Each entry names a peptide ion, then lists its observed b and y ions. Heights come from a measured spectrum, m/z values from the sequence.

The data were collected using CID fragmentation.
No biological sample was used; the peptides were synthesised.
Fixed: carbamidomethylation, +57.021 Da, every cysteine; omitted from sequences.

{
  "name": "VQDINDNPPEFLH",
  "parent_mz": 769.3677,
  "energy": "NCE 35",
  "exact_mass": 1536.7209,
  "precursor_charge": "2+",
  "ms2": [[228.1343,30,"b2"],[269.1608,10,"y2"],[343.1612,100,"b3"],[416.2292,80,"y3"],[456.2453,40,"b4"],[541.7487,20,"y9^2"],[545.2719,20,"y4"],[570.2882,40,"b5"],[598.2908,10,"y10^2"],[642.3246,120,"y5"],[685.3151,130,"b6"],[719.8335,100,"y12^2"],[739.3774,999,"y6"],[799.3581,220,"b7"],[853.4203,190,"y7"],[896.4108,50,"b8"],[968.4472,80,"y8"],[993.4636,10,"b9"],[1082.4901,190,"y9"],[1122.5062,50,"b10"],[1195.5742,50,"y10"],[1269.5746,20,"b11"],[1310.6012,170,"y11"],[1382.6587,30,"b12"]]
}

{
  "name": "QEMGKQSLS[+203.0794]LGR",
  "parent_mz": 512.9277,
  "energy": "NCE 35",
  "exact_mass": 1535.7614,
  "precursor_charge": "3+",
  "ms2": [[173.1159,10,"y3^2"],[175.1190,10,"y1"],[232.1404,110,"y2"],[258.1085,210,"b2"],[318.1716,10,"y4^2"],[345.2245,140,"y3"],[389.1489,50,"b3"],[395.1816,50,"b7^2"],[418.2296,20,"y6^2"],[451.7237,230,"b8^2"],[482.2589,90,"y7^2"],[546.3064,40,"y8^2"],[574.2654,10,"b5"],[574.8171,250,"y9^2"],[596.7794,10,"b9^2"],[635.3359,290,"y4"],[640.3373,999,"y10^2"],[653.3214,50,"b10^2"],[681.8321,20,"b11^2"],[704.8586,80,"y11^2"],[748.4199,30,"y5"],[789.3560,10,"b7"],[835.4520,40,"y6"],[902.4400,20,"b8"]]
}

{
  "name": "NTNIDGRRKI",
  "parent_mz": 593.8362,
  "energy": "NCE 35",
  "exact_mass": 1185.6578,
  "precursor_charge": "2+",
  "ms2": [[216.0979,90,"b2"],[260.1969,20,"y2"],[315.2139,330,"y5^2"],[330.1408,60,"b3"],[372.7274,130,"y6^2"],[416.2980,40,"y3"],[429.2694,20,"y7^2"],[443.2249,80,"b4"],[464.2414,100,"b8^2"],[486.2909,50,"y8^2"],[528.2889,999,"b9^2"],[536.8147,50,"y9^2"],[558.2518,150,"b5"],[572.3991,70,"y4"],[629.4205,549,"y5"],[744.4475,70,"y6"],[771.3744,20,"b7"],[857.5316,20,"y7"],[927.4755,20,"b8"]]
}

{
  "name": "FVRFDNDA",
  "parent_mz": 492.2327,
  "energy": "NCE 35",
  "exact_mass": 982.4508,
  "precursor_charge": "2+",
  "ms2": [[205.0819,50,"y2"],[247.1441,60,"b2"],[319.1248,20,"y3"],[390.1954,30,"b6^2"],[403.2452,110,"b3"],[418.6985,20,"y7^2"],[434.1518,170,"y4"],[447.7089,999,"b7^2"],[550.3137,30,"b4"],[581.2202,60,"y5"],[665.3406,50,"b5"],[737.3213,170,"y6"],[779.3835,80,"b6"],[894.4105,40,"b7"]]
}

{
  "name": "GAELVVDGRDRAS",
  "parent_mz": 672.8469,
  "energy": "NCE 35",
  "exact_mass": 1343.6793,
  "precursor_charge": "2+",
  "ms2": [[258.1085,110,"b3"],[331.1725,430,"y6^2"],[333.1881,280,"y3"],[371.1925,220,"b4"],[388.6859,60,"y7^2"],[438.2201,40,"y8^2"],[448.2150,80,"y4"],[449.2431,20,"b9^2"],[470.2609,320,"b5"],[487.7543,70,"y9^2"],[506.7565,10,"b10^2"],[544.2964,649,"y10^2"],[569.3293,90,"b6"],[584.8071,999,"b11^2"],[608.8177,70,"y11^2"],[620.3256,460,"b12^2"],[644.3362,320,"y12^2"],[661.3376,300,"y6"],[684.3563,70,"b7"],[741.3777,30,"b8"],[776.3646,40,"y7"],[875.4330,20,"y8"],[897.4789,70,"b9"],[1012.5058,589,"b10"]]
}

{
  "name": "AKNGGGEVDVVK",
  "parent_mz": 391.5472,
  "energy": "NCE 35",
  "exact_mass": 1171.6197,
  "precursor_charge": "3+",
  "ms2": [[147.1128,90,"y1"],[157.5948,10,"b3^2"],[200.1394,50,"b2"],[214.6162,100,"b5^2"],[230.6419,40,"y4^2"],[243.1270,70,"b6^2"],[246.1812,110,"y2"],[280.1761,490,"y5^2"],[307.6483,450,"b7^2"],[314.1823,160,"b3"],[344.6974,30,"y6^2"],[345.2496,200,"y3"],[357.1825,270,"b8^2"],[371.2037,160,"b4"],[373.2082,340,"y7^2"],[401.7189,40,"y8^2"],[414.6960,130,"b9^2"],[428.2252,60,"b5"],[430.2296,270,"y9^2"],[460.2766,999,"y4"],[464.2302,100,"b10^2"],[485.2467,110,"b6"],[487.2511,30,"y10^2"],[513.7643,70,"b11^2"],[551.2986,70,"y11^2"],[559.3450,579,"y5"],[614.2892,679,"b7"],[688.3876,30,"y6"],[713.3577,30,"b8"],[745.4091,30,"y7"],[828.3846,20,"b9"],[927.4531,10,"b10"]]
}

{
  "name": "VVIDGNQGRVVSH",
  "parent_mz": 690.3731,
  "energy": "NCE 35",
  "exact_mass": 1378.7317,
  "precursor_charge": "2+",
  "ms2": [[199.1441,40,"b2"],[243.1088,260,"y2"],[312.2282,30,"b3"],[342.1772,90,"y3"],[391.7170,20,"y7^2"],[427.2551,90,"b4"],[441.2456,70,"y4"],[448.7385,30,"y8^2"],[470.2540,40,"b9^2"],[477.2492,480,"y9^2"],[484.2766,10,"b5"],[519.7881,30,"b10^2"],[534.7627,290,"y10^2"],[569.3224,40,"b11^2"],[591.3047,839,"y11^2"],[597.3467,90,"y5"],[598.3195,50,"b6"],[612.8384,90,"b12^2"],[640.8389,90,"y12^2"],[654.3682,260,"y6"],[726.3781,50,"b7"],[782.4268,100,"y7"],[783.3995,30,"b8"],[896.4697,80,"y8"],[939.5007,180,"b9"],[953.4911,450,"y9"],[1038.5691,210,"b10"],[1068.5181,220,"y10"],[1137.6375,999,"b11"],[1181.6022,140,"y11"],[1224.6696,579,"b12"]]
}

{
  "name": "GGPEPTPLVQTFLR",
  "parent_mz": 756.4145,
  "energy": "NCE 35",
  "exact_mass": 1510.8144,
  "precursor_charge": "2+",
  "ms2": [[341.1456,140,"b4"],[435.2714,20,"y3"],[487.2951,90,"y8^2"],[536.3191,50,"y4"],[537.8190,10,"y9^2"],[539.2460,130,"b6"],[586.3453,230,"y10^2"],[664.3777,190,"y5"],[699.3930,290,"y12^2"],[727.9037,20,"y13^2"],[749.3828,10,"b8"],[763.4461,50,"y6"],[848.4512,70,"b9"],[876.5302,10,"y7"],[973.5829,430,"y8"],[976.5098,30,"b10"],[1074.6306,60,"y9"],[1077.5575,10,"b11"],[1171.6833,999,"y10"],[1224.6259,10,"b12"],[1300.7260,20,"y11"],[1337.7100,20,"b13"]]
}

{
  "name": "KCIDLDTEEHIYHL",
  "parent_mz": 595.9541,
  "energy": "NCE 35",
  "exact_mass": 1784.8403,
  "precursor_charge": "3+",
  "ms2": [[259.1256,10,"b4^2"],[269.1608,30,"y2"],[341.6872,40,"y5^2"],[402.2169,10,"b3"],[406.2085,30,"y6^2"],[432.2242,80,"y3"],[470.7298,20,"y7^2"],[488.2262,20,"b8^2"],[517.2439,70,"b4"],[521.2536,370,"y8^2"],[545.3082,80,"y4"],[552.7475,709,"b9^2"],[621.2770,120,"b10^2"],[630.3279,50,"b5"],[635.3091,100,"y10^2"],[677.8190,80,"b11^2"],[682.3671,80,"y5"],[692.8226,90,"y11^2"],[745.3549,180,"b6"],[749.3646,200,"y12^2"],[759.3506,240,"b12^2"],[811.4097,60,"y6"],[827.8801,240,"b13^2"],[829.3799,999,"y13^2"],[846.4026,10,"b7"],[940.4523,20,"y7"],[975.4452,50,"b8"],[1041.5000,30,"y8"],[1104.4878,50,"b9"],[1156.5270,30,"y9"]]
}